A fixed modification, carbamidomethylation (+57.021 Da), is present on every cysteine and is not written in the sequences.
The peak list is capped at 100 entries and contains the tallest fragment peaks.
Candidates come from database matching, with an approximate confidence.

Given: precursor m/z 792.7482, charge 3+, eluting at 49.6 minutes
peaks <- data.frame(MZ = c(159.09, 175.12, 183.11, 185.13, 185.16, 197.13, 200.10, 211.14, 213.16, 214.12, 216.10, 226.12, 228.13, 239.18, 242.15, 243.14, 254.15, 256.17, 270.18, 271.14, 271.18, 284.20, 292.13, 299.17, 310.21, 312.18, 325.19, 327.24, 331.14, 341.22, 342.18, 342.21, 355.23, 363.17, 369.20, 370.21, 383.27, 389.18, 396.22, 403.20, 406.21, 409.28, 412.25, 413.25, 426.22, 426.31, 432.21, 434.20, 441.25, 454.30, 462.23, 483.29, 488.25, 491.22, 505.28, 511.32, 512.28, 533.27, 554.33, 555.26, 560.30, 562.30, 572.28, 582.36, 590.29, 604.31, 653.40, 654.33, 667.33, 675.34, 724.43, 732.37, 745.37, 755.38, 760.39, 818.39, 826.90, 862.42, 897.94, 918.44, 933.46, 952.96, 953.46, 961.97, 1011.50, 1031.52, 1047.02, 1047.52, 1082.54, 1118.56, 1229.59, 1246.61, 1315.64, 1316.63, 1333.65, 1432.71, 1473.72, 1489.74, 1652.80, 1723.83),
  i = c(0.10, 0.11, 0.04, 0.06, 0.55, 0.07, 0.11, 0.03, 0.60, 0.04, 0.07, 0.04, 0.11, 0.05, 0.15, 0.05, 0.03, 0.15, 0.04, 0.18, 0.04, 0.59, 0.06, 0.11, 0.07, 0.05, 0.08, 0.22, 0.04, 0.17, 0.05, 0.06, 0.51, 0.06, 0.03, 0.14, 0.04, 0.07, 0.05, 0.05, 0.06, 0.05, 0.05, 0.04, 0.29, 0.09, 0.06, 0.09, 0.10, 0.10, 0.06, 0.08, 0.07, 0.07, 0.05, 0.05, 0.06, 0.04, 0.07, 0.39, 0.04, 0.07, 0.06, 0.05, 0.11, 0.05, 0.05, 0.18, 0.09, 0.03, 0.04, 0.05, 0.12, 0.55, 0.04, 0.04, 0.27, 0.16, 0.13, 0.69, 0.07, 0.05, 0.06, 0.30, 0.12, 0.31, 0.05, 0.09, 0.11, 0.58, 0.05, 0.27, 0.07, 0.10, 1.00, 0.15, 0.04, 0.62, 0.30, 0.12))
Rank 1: VLAAVGAAAYGVSQSLYTVEGGHR, probability 99%
Calculated mass: 2375.2234 Da
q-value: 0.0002
Source protein: Prohibitin (Phb2, A8DYI6)
Taxon: Drosophila melanogaster
Observed mass: 2375.223 Da
Assignments: 175.12 (y1), 312.18 (y2), 369.20 (y3), 426.22 (y4), 555.26 (y5), 654.33 (y6), 755.38 (y7), 918.44 (y8), 1031.52 (y9), 1118.56 (y10), 1246.61 (y11), 1333.65 (y12), 667.33 (y12²⁺), 1432.71 (y13), 1489.74 (y14), 745.37 (y14²⁺), 1652.80 (y15), 826.90 (y15²⁺), 1723.83 (y16), 862.42 (y16²⁺), 897.94 (y17²⁺), 933.46 (y18²⁺), 961.97 (y19²⁺), 1011.50 (y20²⁺), 1047.02 (y21²⁺), 1082.54 (y22²⁺), 213.16 (b2), 284.20 (b3), 355.23 (b4), 454.30 (b5), 511.32 (b6), 582.36 (b7), 653.40 (b8), 724.43 (b9), 1229.59 (y11-NH3), 1315.64 (y12-H2O), 1316.63 (y12-NH3), 818.39 (y15-NH3²⁺), 952.96 (y19-H2O²⁺), 953.46 (y19-NH3²⁺), 185.16 (a2), 327.24 (a4), 426.31 (a5), 185.13 (int(LA)), 200.10 (int(GAA)), 214.12 (int(AAA)), 216.10 (int(SQ)), 228.13 (int(AVG)), 242.15 (int(AAV)), 256.17 (int(LAA)), 271.14 (int(GAAA)), 292.13 (int(AYG)), 299.17 (int(AAVG)), 363.17 (int(AAYG)), 1047.52 (y21²⁺ M+1)

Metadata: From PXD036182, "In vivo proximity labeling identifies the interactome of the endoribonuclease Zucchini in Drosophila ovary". Sample species: Drosophila melanogaster. The sample: material: ovary; extract: streptavidin-enriched biotinylated peptides. The sample was digested using trypsin. Which instrument and fragmentation? Orbitrap Eclipse and HCD.